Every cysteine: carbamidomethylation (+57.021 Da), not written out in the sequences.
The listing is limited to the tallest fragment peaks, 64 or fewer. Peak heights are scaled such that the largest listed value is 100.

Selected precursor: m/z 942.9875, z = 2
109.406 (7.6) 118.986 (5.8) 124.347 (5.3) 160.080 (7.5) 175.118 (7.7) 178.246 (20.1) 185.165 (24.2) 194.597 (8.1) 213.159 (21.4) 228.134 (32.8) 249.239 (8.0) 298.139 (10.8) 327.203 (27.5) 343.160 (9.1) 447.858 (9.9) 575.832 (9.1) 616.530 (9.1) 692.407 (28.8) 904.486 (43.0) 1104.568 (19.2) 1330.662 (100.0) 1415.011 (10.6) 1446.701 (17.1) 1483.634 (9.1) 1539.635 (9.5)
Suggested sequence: VINLDPEAEPDIYGAIR (confidence 0.90)
Molecular formula: C84H133N21O28 | Theoretical neutral mass: 1883.9629 Da | Precursor mass error: -1.3 ppm | Matched intensity: 70% | Bonds covered: 7 of 16 | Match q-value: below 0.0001 | From protein: Phosphoenolpyruvate carboxykinase (ATP) (pckA, A0A2D3L7E1) | Location: 286-302 | Residues whose order the peaks leave open: V1-I2, L4-D5, P6-E7, A8-E9, P10-D11, I12-I16
Fragment assignments:
175.118	y1
692.407	y6
904.486	y8
1104.568	y10
1330.662	y12
213.159	b2
327.203	b3
185.165	a2
228.134	internal IN
298.139	internal PEA
343.160	internal NLD

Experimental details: The sample material stems from Prevotella intermedia ATCC 25611 = DSM 20706. enzyme=trypsin. The instrument in this experiment was Orbitrap Fusion Lumos.